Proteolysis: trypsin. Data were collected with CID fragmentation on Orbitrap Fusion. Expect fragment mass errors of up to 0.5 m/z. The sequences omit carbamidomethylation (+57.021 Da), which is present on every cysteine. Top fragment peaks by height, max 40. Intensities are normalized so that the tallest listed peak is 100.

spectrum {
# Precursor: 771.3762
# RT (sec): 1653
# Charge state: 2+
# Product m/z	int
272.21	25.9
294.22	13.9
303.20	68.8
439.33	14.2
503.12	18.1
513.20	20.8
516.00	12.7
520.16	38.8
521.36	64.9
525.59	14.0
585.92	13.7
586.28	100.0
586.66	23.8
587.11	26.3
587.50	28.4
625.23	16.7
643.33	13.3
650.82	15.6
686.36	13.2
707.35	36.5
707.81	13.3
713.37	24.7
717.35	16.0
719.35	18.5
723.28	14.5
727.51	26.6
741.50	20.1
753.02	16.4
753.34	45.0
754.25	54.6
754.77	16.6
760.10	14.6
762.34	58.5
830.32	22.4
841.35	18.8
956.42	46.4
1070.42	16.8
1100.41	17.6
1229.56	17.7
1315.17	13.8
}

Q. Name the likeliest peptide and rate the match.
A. AVAAEAQAEDPADKR
Assignment confidence: very strong
Could also be: n/a

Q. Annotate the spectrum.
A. 586.28 [y5] | 303.20 [y2] | 762.34 [precursor-H2O^2] | 956.42 [b10] | 830.32 [y7] | 513.20 [b6] | 841.35 [b9] | 1229.56 [y11] | 1100.41 [y10] | 650.82 [y12^2] | 686.36 [y13^2]

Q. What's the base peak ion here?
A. mz=586.28; ion=y5; description=the last 5 residues (PADKR), charge 1+

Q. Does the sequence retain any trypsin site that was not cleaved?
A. It contains 1, located after K14.